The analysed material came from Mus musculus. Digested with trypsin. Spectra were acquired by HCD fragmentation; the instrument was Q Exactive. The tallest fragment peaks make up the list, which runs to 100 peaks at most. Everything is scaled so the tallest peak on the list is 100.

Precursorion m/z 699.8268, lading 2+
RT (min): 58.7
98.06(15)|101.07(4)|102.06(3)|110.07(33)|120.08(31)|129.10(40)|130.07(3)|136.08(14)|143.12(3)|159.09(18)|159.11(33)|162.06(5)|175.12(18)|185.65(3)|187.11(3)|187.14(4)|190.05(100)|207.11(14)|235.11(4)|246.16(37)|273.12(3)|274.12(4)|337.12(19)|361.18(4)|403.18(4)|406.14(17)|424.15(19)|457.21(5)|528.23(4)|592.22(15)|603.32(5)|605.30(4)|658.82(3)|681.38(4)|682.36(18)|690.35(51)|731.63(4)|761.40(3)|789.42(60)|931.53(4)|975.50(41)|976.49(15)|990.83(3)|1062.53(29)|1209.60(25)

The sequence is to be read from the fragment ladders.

The precursor sits at m/z 699.8268 with charge 2+, so the neutral mass is 1397.639 Da.

y fragments, read from the C-terminus, starting with one water and one proton (19.018):
y1 175.12: +156.10 = R
y2 246.16: +71.04 = A
y3 361.18: +115.02 = D
y 603.32: +242.14 = maybe E + L/I, or K + N; order not shown
y 690.35: +87.03 = S
y 789.42: +99.07 = V
y 975.50: +186.08 = W
y 1062.53: +87.03 = S
y 1209.60: +147.07 = F
Last y ion to whole peptide (MH+): 189.05 = M(+15.99) with the terminal +42.01

b series, reading in from the N-terminus, initial value a proton (1.007):
b1 190.05: +189.04 = M(+15.99) with the terminal +42.01
b2 337.12: +147.07 = F
b3 424.15: +87.03 = S

Result: [Acetyl]-M[Oxidation]FSWVS<gap 242.14>DAR, incomplete where a mass is shown.

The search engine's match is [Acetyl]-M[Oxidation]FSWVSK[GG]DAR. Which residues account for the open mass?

Gap 242.14 -> K[GG] (242.138)
Calculated mass 1397.640 Da; observed 1397.639 Da.

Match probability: 99%
What each peak is:
b(1): 190.05
y(6): 789.42
y(5): 690.35
y(7): 975.50
y(2): 246.16
int VS-CO: 159.11
imm F: 120.08
y(8): 1062.53
y(9): 1209.60
b(3): 424.15
b(2): 337.12
imm W: 159.09
y(1): 175.12
b(3)-H2O: 406.14
b(4)-H2O: 592.22
int FS-CO: 207.11
a(1): 162.06
y(4): 603.32
y(3): 361.18
y(9)^2+: 605.30
int FS: 235.11
int SW: 274.12
int VS: 187.11
b(2)-CH4SO: 273.12